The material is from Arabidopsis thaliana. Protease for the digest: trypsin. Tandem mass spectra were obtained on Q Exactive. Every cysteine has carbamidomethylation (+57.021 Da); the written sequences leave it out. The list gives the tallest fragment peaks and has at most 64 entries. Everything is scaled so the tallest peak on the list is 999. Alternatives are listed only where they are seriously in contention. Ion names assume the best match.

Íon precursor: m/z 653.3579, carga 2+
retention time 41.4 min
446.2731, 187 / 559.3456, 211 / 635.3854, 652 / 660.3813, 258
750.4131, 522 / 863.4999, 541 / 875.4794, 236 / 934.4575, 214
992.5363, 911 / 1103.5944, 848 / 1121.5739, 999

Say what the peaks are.
* 635.3854 = y5
* 750.4131 = y6 +D
* 863.4999 = y7 +L
* 992.5363 = y8 +E
* 1121.5739 = y9 +E

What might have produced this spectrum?
ALEELDSLFLR, probability 0.99

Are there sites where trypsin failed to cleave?
The peptide contains none.

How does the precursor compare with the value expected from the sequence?
m/z (calc) = 653.3561; error = +2.8 ppm.

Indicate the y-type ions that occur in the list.
y5, y6, y7, y8 and y9.